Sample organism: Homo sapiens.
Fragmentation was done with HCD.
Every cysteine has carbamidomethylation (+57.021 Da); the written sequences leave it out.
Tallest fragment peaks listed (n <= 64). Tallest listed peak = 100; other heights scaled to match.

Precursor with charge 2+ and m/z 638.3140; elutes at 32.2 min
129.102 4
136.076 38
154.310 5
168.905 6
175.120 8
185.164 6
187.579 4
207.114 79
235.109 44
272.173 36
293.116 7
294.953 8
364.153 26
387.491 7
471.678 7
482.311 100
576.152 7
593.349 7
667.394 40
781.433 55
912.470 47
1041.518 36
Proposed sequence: AYEMNGQPLPR (confidence 0.99)
Modified residues: none
Chemical formula: C55H86N16O17S
Residues whose order the peaks leave open: A1-Y2, G6-Q7, P8-L9
Peak assignments:
136.076  immonium Y
175.120  y1
207.114  a2
235.109  b2
272.173  y2
293.116  int(YE)
364.153  b3
482.311  y4
593.349  y5-NH3
667.394  y6
781.433  y7
912.470  y8
1041.518  y9